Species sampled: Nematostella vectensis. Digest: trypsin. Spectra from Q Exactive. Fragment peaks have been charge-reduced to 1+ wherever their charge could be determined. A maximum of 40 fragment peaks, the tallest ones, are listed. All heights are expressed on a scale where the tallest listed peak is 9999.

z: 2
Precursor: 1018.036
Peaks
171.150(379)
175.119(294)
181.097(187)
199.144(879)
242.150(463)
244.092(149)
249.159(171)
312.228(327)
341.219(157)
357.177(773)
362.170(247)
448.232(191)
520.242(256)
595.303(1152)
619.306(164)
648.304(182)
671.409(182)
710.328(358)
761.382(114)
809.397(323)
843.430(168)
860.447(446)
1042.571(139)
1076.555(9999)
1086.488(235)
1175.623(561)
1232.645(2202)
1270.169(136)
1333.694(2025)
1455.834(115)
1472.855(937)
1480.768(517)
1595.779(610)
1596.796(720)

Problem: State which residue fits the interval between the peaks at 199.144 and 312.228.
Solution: The peaks are 113.084 apart, matching leucine or isoleucine (L/I) with residue mass 113.084.

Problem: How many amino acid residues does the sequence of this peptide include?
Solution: Peptide length = 19 residues.

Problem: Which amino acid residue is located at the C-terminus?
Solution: Residue: arginine (R).

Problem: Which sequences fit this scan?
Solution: VVLQDFTGVPAVVDFAAMR, very high, 99%

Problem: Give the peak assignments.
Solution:
175.119	y1 +R
448.232	y4 +AAM
595.303	y5 +F
710.328	y6 +D
809.397	y7 +V
1076.555	y10 +PAV
1175.623	y11 +V
1232.645	y12 +G
1333.694	y13 +T
1480.768	y14 +F
1595.779	y15 +D
199.144	b2 +VV
312.228	b3 +L
860.447	b8
843.430	b8-NH3
171.150	a2
242.150	internal LQ
244.092	internal QD
341.219	internal VLQ
357.177	internal LQD
362.170	internal VDF